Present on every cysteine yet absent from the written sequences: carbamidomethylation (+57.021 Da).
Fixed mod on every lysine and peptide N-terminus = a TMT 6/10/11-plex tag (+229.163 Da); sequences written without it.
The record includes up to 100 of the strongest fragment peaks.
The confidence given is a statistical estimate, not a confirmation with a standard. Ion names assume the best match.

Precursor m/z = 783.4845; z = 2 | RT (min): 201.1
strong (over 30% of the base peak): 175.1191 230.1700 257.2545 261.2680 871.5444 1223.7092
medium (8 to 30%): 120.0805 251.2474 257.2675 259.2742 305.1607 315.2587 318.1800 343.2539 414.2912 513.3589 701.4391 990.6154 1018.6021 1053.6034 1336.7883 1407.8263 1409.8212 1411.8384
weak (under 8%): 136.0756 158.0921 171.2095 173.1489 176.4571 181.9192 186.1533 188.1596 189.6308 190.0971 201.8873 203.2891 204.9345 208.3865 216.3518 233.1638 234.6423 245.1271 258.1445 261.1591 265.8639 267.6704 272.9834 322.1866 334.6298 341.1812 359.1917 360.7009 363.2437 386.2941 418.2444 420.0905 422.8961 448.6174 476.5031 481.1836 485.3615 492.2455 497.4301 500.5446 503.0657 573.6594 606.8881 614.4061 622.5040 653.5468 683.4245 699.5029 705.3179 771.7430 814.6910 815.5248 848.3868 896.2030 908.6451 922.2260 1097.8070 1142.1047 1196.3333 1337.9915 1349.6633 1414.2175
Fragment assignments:
175.1191,y1+
322.1866,y2+
1053.6034,y9+
1223.7092,y11+
343.2539,b1+
414.2912,b2+
513.3589,b3+
614.4061,b4+
701.4391,b5+
871.5444,b7+
1018.6021,b8+
158.0921,y1-NH3+
305.1607,y2-NH3+
418.2444,y3-NH3+
683.4245,b5-H2O+
315.2587,a1+
386.2941,a2+
485.3615,a3+
990.6154,a8+
258.1445,internal-SLG
318.1800,internal-LGF
359.1917,internal-AVTS
120.0805,immonium F
230.1700,tag ion
Candidates:
1. IAVTSLGFLLFR (confident)
Mods: only the fixed ones | Monoisotopic mass: 1564.9544 Da | Mass error: +0.0 ppm | Backbone bonds with an ion: 9 of 11 | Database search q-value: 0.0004 | Species: Mytilus galloprovincialis | Observed mass: 1564.954 Da | Order taken from the database: L6-G7

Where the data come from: This one is from Mytilus galloprovincialis. Digestion was done with trypsin. Analysis was carried out on LTQ Orbitrap Elite.